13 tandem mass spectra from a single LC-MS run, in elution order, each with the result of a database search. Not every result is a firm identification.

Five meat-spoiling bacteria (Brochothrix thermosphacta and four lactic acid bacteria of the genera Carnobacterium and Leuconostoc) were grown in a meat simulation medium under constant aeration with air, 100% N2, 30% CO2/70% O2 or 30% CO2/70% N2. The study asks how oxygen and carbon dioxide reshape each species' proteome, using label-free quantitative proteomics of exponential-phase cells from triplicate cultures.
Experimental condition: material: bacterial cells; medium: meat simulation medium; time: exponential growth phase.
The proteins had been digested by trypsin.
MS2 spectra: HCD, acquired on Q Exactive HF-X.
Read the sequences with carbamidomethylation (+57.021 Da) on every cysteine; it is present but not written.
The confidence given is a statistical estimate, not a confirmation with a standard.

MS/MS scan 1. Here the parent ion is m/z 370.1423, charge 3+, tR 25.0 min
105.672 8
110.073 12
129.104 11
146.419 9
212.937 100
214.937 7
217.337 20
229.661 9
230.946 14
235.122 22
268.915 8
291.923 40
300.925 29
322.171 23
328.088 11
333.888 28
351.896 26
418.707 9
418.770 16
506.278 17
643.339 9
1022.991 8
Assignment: no peptide assigned
Observed mass: 1107.405 Da

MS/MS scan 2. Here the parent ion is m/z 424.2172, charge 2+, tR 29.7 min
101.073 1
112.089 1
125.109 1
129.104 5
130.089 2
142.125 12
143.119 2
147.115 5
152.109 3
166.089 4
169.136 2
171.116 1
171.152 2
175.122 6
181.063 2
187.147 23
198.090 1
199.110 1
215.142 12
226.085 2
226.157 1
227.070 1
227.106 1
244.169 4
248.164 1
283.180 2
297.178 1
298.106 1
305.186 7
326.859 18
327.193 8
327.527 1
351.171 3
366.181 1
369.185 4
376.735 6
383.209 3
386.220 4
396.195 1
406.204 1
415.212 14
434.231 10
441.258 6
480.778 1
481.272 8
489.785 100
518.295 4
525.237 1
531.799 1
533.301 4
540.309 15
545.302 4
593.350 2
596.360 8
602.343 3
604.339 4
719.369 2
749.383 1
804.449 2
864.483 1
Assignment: GADAEKEK (prob. 0.65)
Observed mass: 846.420 Da
Assignments:
101.073 1 a2
112.089 1 none
125.109 1 none
129.104 5 none
130.089 2 y1-NH3
142.125 12 none
143.119 2 none
147.115 5 y1
152.109 3 none
166.089 4 none
169.136 2 none
171.116 1 none
171.152 2 none
175.122 6 none
181.063 2 none
187.147 23 none
198.090 1 none
199.110 1 none
215.142 12 none
226.085 2 b3-H2O
226.157 1 none
227.070 1 none
227.106 1 none
244.169 4 none
248.164 1 none
283.180 2 none
297.178 1 none
298.106 1 none
305.186 7 none
326.859 18 none
327.193 8 none
327.527 1 none
351.171 3 y6-H2O^2+
366.181 1 none
369.185 4 none
376.735 6 none
383.209 3 none
386.220 4 none
396.195 1 none
406.204 1 none
415.212 14 parent-H2O^2+
434.231 10 none
441.258 6 none
480.778 1 none
481.272 8 none
489.785 100 none
518.295 4 none
525.237 1 none
531.799 1 none
533.301 4 y4
540.309 15 none
545.302 4 none
593.350 2 none
596.360 8 none
602.343 3 none
604.339 4 y5
719.369 2 y6
749.383 1 none
804.449 2 none
864.483 1 none

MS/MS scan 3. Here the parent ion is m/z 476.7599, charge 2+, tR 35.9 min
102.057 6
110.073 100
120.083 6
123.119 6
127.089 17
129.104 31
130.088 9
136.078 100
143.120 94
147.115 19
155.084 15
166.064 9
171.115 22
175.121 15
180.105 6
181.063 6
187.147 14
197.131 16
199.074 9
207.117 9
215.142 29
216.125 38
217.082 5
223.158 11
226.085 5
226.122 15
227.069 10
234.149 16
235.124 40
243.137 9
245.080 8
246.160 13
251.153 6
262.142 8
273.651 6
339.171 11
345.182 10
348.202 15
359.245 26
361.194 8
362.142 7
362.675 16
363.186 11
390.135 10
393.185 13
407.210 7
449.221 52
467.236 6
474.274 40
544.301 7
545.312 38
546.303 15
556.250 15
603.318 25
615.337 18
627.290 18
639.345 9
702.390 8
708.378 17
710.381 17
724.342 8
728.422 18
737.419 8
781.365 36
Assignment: EIAYIESK (prob. 0.75)
Observed mass: 951.505 Da
Assignments:
102.057 6 a1
110.073 100 none
120.083 6 none
123.119 6 none
127.089 17 none
129.104 31 y1-H2O
130.088 9 y1-NH3
136.078 100 Imm-Y
143.120 94 none
147.115 19 y1
155.084 15 none
166.064 9 none
171.115 22 none
175.121 15 none
180.105 6 none
181.063 6 none
187.147 14 none
197.131 16 none
199.074 9 none
207.117 9 none
215.142 29 a2
216.125 38 none
217.082 5 none
223.158 11 none
226.085 5 none
226.122 15 none
227.069 10 none
234.149 16 y2
235.124 40 none
243.137 9 b2
245.080 8 none
246.160 13 none
251.153 6 none
262.142 8 none
273.651 6 none
339.171 11 none
345.182 10 y3-H2O
348.202 15 none
359.245 26 none
361.194 8 none
362.142 7 none
362.675 16 none
363.186 11 none
390.135 10 none
393.185 13 none
407.210 7 none
449.221 52 none
467.236 6 none
474.274 40 none
544.301 7 none
545.312 38 none
546.303 15 none
556.250 15 none
603.318 25 none
615.337 18 none
627.290 18 none
639.345 9 y5
702.390 8 none
708.378 17 none
710.381 17 y6
724.342 8 none
728.422 18 none
737.419 8 none
781.365 36 none
Another precursor seems to contribute: GIGPAYMDK (2+, m/z 476.24): b2 171.115, y2 262.142, y3 393.185, y4 556.250, y5 627.290, y6 724.342, y7 781.365

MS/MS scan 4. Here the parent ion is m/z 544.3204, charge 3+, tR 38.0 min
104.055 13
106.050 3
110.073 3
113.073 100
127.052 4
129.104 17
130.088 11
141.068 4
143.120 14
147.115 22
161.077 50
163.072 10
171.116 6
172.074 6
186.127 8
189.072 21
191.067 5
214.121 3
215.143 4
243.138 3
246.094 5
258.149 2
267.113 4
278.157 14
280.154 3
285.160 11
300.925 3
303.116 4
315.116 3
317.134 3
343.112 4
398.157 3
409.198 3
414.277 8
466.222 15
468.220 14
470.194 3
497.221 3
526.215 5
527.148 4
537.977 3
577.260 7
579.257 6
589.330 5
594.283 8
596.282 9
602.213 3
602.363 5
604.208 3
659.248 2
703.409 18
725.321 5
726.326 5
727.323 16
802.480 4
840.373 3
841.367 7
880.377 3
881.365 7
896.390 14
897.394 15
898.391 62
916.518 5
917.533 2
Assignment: none found
Observed mass: 1629.939 Da

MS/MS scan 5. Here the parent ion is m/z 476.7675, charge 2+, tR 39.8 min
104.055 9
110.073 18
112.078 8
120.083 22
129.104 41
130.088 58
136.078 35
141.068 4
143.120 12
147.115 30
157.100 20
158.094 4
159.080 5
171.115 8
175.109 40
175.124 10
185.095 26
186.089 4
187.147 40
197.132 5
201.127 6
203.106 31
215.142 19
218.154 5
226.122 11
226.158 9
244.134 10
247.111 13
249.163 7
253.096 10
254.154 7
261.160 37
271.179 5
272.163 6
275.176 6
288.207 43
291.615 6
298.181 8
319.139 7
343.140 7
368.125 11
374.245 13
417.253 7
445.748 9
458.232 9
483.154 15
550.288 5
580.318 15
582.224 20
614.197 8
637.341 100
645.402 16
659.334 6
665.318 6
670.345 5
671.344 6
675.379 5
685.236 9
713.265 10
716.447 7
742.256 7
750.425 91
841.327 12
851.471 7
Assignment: TTLGYELR (prob. 0.98)
PTMs: none | Error: +18.8 ppm | Matched intensity: 42% | Observed mass: 951.520 Da
Assignments:
104.055 9 none
110.073 18 none
112.078 8 none
120.083 22 none
129.104 41 none
130.088 58 none
136.078 35 Imm-Y
141.068 4 none
143.120 12 none
147.115 30 none
157.100 20 none
158.094 4 y1-NH3
159.080 5 none
171.115 8 none
175.109 40 a2
175.124 10 y1
185.095 26 b2-H2O
186.089 4 none
187.147 40 none
197.132 5 none
201.127 6 none
203.106 31 b2
215.142 19 none
218.154 5 none
226.122 11 none
226.158 9 none
244.134 10 none
247.111 13 none
249.163 7 none
253.096 10 none
254.154 7 internal TLG-H2O
261.160 37 none
271.179 5 y2-NH3
272.163 6 internal TLG
275.176 6 none
288.207 43 y2
291.615 6 none
298.181 8 b3-H2O
319.139 7 none
343.140 7 none
368.125 11 none
374.245 13 none
417.253 7 y3
445.748 9 none
458.232 9 none
483.154 15 none
550.288 5 none
580.318 15 y4
582.224 20 none
614.197 8 none
637.341 100 y5
645.402 16 none
659.334 6 none
665.318 6 b6
670.345 5 none
671.344 6 none
675.379 5 none
685.236 9 none
713.265 10 none
716.447 7 none
742.256 7 none
750.425 91 y6
841.327 12 none
851.471 7 y7

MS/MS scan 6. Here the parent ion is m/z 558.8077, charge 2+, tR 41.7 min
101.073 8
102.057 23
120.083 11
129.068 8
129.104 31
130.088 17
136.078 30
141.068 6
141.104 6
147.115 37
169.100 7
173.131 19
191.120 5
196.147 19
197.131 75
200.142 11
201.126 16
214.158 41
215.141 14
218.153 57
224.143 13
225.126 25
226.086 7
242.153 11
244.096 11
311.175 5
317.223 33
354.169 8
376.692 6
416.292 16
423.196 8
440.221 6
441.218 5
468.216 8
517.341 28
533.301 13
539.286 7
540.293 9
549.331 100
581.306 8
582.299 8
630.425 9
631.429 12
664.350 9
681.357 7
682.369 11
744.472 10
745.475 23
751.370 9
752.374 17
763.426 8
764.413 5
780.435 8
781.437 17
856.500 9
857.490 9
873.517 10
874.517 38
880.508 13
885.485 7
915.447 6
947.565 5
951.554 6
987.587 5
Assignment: ELNNISDLAK (prob. 0.55)
Observed mass: 1115.601 Da
Assignments:
101.073 8 none
102.057 23 a1
120.083 11 none
129.068 8 none
129.104 31 none
130.088 17 y1-NH3
136.078 30 none
141.068 6 none
141.104 6 none
147.115 37 y1
169.100 7 none
173.131 19 none
191.120 5 none
196.147 19 none
197.131 75 none
200.142 11 none
201.126 16 y2-NH3
214.158 41 none
215.141 14 a2
218.153 57 y2
224.143 13 none
225.126 25 b2-H2O
226.086 7 none
242.153 11 none
244.096 11 none
311.175 5 none
317.223 33 none
354.169 8 none
376.692 6 none
416.292 16 none
423.196 8 none
440.221 6 none
441.218 5 none
468.216 8 none
517.341 28 none
533.301 13 y5
539.286 7 none
540.293 9 none
549.331 100 none
581.306 8 none
582.299 8 none
630.425 9 none
631.429 12 none
664.350 9 none
681.357 7 none
682.369 11 none
744.472 10 none
745.475 23 none
751.370 9 none
752.374 17 none
763.426 8 none
764.413 5 none
780.435 8 none
781.437 17 none
856.500 9 none
857.490 9 none
873.517 10 none
874.517 38 none
880.508 13 none
885.485 7 none
915.447 6 none
947.565 5 none
951.554 6 none
987.587 5 none

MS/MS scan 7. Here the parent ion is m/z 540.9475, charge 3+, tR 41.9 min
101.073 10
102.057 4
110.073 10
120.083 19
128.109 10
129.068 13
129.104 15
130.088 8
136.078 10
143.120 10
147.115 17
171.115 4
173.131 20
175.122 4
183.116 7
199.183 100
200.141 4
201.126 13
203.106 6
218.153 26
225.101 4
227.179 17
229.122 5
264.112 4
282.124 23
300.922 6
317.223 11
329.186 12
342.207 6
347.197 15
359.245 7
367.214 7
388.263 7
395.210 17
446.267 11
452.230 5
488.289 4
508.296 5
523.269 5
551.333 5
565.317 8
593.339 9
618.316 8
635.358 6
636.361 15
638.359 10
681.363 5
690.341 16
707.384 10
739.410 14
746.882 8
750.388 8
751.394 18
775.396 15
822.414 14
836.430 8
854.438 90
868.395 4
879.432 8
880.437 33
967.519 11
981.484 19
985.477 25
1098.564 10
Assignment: HEKQIAFVSENYR (prob. 0.50)
Observed mass: 1619.821 Da
Assignments:
101.073 10 Imm-Q
102.057 4 Imm-E
110.073 10 Imm-H
120.083 19 Imm-F
128.109 10 none
129.068 13 none
129.104 15 none
130.088 8 none
136.078 10 Imm-Y
143.120 10 none
147.115 17 none
171.115 4 none
173.131 20 none
175.122 4 y1
183.116 7 none
199.183 100 none
200.141 4 none
201.126 13 none
203.106 6 none
218.153 26 none
225.101 4 none
227.179 17 none
229.122 5 none
264.112 4 none
282.124 23 none
300.922 6 none
317.223 11 none
329.186 12 none
342.207 6 none
347.197 15 none
359.245 7 none
367.214 7 a3
388.263 7 none
395.210 17 b3
446.267 11 none
452.230 5 y3
488.289 4 none
508.296 5 none
523.269 5 b4
551.333 5 none
565.317 8 none
593.339 9 none
618.316 8 none
635.358 6 none
636.361 15 b5
638.359 10 none
681.363 5 none
690.341 16 none
707.384 10 b6
739.410 14 none
746.882 8 none
750.388 8 none
751.394 18 none
775.396 15 none
822.414 14 none
836.430 8 b7-H2O
854.438 90 b7
868.395 4 none
879.432 8 none
880.437 33 none
967.519 11 none
981.484 19 none
985.477 25 y8
1098.564 10 y9

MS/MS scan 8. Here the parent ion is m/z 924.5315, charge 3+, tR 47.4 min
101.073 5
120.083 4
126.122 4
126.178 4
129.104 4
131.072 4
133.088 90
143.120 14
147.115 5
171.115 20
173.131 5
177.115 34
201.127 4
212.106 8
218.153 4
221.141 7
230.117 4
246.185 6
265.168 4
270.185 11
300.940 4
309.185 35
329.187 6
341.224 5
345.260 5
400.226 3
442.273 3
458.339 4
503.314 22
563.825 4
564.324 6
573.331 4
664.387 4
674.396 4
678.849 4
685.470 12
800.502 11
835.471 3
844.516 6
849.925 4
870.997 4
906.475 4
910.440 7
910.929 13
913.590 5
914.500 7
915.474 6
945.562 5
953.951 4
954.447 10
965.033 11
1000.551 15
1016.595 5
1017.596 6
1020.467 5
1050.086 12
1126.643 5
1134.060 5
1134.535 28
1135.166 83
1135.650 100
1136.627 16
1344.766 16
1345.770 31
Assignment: unknown
Observed mass: 2770.573 Da

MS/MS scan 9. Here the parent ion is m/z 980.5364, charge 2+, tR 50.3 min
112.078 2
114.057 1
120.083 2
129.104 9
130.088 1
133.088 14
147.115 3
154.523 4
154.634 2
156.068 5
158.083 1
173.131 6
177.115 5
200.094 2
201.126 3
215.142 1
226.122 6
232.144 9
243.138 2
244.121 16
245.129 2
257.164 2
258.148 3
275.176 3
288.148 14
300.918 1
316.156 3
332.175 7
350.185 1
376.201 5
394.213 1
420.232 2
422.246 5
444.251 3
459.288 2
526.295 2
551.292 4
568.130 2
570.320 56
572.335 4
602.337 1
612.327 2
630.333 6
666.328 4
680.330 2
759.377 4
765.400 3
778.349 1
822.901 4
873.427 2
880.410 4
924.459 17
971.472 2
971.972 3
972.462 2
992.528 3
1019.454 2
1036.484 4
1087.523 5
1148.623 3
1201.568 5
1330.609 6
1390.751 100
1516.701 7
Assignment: ENLGRLEGVNLVYVGDGR (prob. 0.35)
Observed mass: 1959.058 Da
Assignments:
112.078 2 none
114.057 1 none
120.083 2 none
129.104 9 none
130.088 1 none
133.088 14 none
147.115 3 none
154.523 4 none
154.634 2 none
156.068 5 none
158.083 1 none
173.131 6 none
177.115 5 none
200.094 2 none
201.126 3 none
215.142 1 none
226.122 6 none
232.144 9 y2
243.138 2 none
244.121 16 none
245.129 2 none
257.164 2 none
258.148 3 none
275.176 3 none
288.148 14 none
300.918 1 none
316.156 3 none
332.175 7 none
350.185 1 none
376.201 5 none
394.213 1 none
420.232 2 none
422.246 5 none
444.251 3 none
459.288 2 none
526.295 2 none
551.292 4 none
568.130 2 none
570.320 56 none
572.335 4 none
602.337 1 none
612.327 2 none
630.333 6 y12-H2O^2+
666.328 4 y6
680.330 2 none
759.377 4 none
765.400 3 y7
778.349 1 none
822.901 4 none
873.427 2 none
880.410 4 none
924.459 17 none
971.472 2 none
971.972 3 none
972.462 2 none
992.528 3 y9
1019.454 2 none
1036.484 4 none
1087.523 5 none
1148.623 3 y11
1201.568 5 none
1330.609 6 none
1390.751 100 y13
1516.701 7 none

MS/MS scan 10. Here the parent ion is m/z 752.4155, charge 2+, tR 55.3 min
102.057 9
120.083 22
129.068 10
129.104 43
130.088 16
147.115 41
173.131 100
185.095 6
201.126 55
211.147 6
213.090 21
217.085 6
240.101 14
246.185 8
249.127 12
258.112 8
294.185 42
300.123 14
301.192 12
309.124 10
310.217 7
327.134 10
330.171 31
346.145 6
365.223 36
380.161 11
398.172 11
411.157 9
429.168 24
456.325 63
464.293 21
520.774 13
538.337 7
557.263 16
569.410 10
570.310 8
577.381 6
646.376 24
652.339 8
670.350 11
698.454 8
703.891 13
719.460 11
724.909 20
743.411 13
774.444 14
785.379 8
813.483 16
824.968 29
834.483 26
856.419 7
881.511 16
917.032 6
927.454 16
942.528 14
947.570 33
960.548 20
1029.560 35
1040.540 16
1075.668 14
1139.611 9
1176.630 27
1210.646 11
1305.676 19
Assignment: NLVNDIEIDIAFK (prob. 0.25)
Observed mass: 1502.816 Da
Assignments:
102.057 9 Imm-E
120.083 22 Imm-F
129.068 10 none
129.104 43 y1-H2O
130.088 16 y1-NH3
147.115 41 y1
173.131 100 none
185.095 6 none
201.126 55 none
211.147 6 none
213.090 21 none
217.085 6 none
240.101 14 none
246.185 8 none
249.127 12 none
258.112 8 none
294.185 42 y2
300.123 14 none
301.192 12 none
309.124 10 none
310.217 7 none
327.134 10 none
330.171 31 none
346.145 6 none
365.223 36 y3
380.161 11 none
398.172 11 none
411.157 9 none
429.168 24 none
456.325 63 none
464.293 21 none
520.774 13 none
538.337 7 none
557.263 16 none
569.410 10 none
570.310 8 none
577.381 6 none
646.376 24 none
652.339 8 b6-NH3
670.350 11 none
698.454 8 none
703.891 13 none
719.460 11 none
724.909 20 none
743.411 13 parent-H2O^2+
774.444 14 none
785.379 8 none
813.483 16 none
824.968 29 none
834.483 26 none
856.419 7 none
881.511 16 none
917.032 6 none
927.454 16 none
942.528 14 none
947.570 33 none
960.548 20 none
1029.560 35 none
1040.540 16 none
1075.668 14 none
1139.611 9 b10
1176.630 27 none
1210.646 11 b11
1305.676 19 none
Another precursor seems to contribute: SIEFSEDELPLVK (2+, m/z 753.40): b2 201.126, y2 246.185, b3 330.171, y4 456.325, y5 569.410, y6 698.454, y7 813.483, y8 942.528, y9 1029.560, y10 1176.630, y11 1305.676

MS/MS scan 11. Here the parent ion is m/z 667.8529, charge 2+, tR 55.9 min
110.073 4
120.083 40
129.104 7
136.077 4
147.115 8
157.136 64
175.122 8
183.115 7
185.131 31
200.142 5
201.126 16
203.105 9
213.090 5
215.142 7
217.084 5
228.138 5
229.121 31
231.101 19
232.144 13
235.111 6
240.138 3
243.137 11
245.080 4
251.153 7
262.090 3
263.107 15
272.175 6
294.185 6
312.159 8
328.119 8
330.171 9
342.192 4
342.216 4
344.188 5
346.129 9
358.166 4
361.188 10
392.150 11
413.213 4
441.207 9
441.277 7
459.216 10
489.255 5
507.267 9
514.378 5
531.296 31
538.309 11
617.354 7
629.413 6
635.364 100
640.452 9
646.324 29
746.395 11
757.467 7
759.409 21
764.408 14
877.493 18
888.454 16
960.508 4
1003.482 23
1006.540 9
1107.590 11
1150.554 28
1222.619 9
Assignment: no reliable match
Observed mass: 1333.691 Da

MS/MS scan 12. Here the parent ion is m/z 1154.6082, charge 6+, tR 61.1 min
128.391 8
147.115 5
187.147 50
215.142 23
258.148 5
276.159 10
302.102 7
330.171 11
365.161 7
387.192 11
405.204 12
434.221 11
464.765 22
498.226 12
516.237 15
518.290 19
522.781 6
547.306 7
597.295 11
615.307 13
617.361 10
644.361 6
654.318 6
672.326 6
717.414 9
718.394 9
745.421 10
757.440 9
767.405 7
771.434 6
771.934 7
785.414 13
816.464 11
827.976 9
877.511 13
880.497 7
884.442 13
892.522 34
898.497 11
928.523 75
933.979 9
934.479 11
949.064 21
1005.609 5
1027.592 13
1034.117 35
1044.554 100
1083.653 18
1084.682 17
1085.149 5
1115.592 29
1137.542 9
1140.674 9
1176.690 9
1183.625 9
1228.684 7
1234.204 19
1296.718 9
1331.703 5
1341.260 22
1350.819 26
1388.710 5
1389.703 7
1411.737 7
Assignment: no reliable match
Observed mass: 6921.606 Da

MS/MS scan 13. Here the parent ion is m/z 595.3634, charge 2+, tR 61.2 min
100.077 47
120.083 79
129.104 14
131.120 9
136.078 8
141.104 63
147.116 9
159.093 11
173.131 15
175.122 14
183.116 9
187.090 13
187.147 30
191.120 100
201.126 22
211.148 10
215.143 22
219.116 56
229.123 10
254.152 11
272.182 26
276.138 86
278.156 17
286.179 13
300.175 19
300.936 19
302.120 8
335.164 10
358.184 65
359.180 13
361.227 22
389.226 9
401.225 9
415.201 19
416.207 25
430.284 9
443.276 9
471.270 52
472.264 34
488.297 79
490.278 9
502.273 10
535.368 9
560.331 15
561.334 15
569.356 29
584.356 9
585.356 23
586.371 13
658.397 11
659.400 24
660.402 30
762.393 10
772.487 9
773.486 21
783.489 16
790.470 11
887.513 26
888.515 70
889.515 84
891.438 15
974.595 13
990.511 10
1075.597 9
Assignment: no confident match
Observed mass: 1188.712 Da